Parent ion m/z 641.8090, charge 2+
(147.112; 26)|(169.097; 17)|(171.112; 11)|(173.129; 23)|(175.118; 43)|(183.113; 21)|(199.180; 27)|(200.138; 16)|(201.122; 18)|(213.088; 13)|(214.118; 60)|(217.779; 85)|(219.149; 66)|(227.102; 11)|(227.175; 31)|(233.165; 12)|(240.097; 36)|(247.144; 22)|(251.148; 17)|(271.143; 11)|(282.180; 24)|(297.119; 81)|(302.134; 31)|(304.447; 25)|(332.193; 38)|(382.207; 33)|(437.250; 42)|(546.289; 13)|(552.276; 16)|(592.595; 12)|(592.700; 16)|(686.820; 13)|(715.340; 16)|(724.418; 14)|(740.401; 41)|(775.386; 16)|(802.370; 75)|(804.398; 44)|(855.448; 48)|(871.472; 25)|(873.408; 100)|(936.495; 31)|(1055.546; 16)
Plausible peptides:
1. (pyro)-QQGLASYDYVR 99%
Mods: cyclisation to pyroglutamate on the N-terminus
Chemical formula: C57H83N15O19
Mass error: +3.5 ppm
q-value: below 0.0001
Protein: Plectin (PLEC, Q15149)
Protein's organism: Homo sapiens
Neutral mass: 1281.603 Da
Stretches of unproven order: Q1-Q2, Y9-V10
Peak annotations:
873.408	y7
297.119	b3
802.370	y6
175.118	y1
437.250	y3
240.097	b2
552.276	y4
715.340	y5

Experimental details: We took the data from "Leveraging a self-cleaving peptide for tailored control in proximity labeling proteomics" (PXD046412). The sample was taken from Homo sapiens. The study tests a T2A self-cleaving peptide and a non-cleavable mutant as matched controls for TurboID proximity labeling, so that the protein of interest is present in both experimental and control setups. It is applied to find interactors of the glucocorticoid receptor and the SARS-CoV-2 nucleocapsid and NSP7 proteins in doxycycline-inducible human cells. Sample conditions: material: cells; extract: streptavidin pull-down of biotinylated proteins. Protease for the digest: trypsin. Spectra from Q Exactive HF. Processing: isotope clusters collapsed and converted to charge 1; other peaks left as measured.